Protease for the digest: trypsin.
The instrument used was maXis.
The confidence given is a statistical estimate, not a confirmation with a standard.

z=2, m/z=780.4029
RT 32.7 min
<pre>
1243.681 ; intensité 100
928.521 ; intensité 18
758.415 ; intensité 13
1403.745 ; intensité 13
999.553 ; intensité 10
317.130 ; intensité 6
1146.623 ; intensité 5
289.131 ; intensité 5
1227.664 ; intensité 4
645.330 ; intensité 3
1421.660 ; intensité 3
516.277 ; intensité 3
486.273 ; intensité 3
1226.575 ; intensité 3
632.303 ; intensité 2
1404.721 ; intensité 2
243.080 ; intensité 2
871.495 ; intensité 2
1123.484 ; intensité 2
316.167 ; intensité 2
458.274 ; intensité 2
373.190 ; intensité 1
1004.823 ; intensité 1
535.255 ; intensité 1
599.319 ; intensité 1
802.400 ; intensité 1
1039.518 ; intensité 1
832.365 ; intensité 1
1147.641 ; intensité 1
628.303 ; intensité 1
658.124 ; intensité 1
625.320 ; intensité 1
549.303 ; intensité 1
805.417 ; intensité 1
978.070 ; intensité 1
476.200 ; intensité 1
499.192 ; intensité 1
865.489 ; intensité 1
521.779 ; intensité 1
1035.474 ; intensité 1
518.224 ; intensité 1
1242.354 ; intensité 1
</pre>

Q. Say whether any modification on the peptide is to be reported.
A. Yes. Modification list: carbamidomethylation on the N-terminus and carbamidomethylation on C2.

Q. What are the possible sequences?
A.
1. (+57.02)-VC(+57.02)PFAGILENGAVR [fairly high, 85%]

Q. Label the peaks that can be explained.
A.
m/z 1243.681: y12
m/z 928.521: y9
m/z 758.415: y7
m/z 999.553: y10
m/z 317.130: b2
m/z 1146.623: y11
m/z 289.131: a2
m/z 645.330: y6
m/z 486.273: int(PFAGI)
m/z 871.495: y8
m/z 316.167: int(PFA)
m/z 802.400: b7
m/z 628.303: y6-NH3